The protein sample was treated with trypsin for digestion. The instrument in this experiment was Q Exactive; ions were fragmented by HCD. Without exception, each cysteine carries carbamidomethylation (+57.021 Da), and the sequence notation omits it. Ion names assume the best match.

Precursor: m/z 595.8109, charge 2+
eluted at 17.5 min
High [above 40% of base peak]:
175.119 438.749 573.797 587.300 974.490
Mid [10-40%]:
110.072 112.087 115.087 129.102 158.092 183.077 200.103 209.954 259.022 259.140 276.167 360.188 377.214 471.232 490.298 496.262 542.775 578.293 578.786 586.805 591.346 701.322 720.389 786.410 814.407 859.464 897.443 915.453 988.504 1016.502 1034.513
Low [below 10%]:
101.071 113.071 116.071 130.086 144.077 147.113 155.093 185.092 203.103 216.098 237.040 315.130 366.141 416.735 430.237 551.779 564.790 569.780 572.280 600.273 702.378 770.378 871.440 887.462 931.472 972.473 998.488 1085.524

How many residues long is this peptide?
10 residues long.

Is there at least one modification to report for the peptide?
None to report.

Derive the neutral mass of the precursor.
Subtract 1.00728 from the m/z and multiply the result by 2: 1189.607 Da.

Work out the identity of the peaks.
ion	m/z
y1	175.12
y2	276.17
y3	377.21
y4	490.30
y5	591.35
y6	720.39
y7(2+)	438.75
y8(2+)	496.26
b2	200.10
b3	315.13
b4	471.23
b5	600.27
b6	701.32
b7	814.41
b8	915.45
b9	1016.50
y1-NH3	158.09
y2-NH3	259.14
y3-NH3	360.19
y6-H2O	702.38
y7-NH3	859.46
y7-NH3(2+)	430.24
y8-NH3	974.49
y9-NH3(2+)	551.78
b2-NH3	183.08
b8-H2O	897.44
b9-H2O	998.49
a5	572.28
a7	786.41
a8	887.46
a9	988.50
precursor-H2O(2+)	586.81
precursor-NH3(2+)	587.30
internal TT-H2O	185.09
internal TT	203.10
imm(Q)	101.07
imm(R-NH3)	112.09

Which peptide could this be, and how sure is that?
AQDRETLTTR (99%)

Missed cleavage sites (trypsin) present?
1 missed, following R4.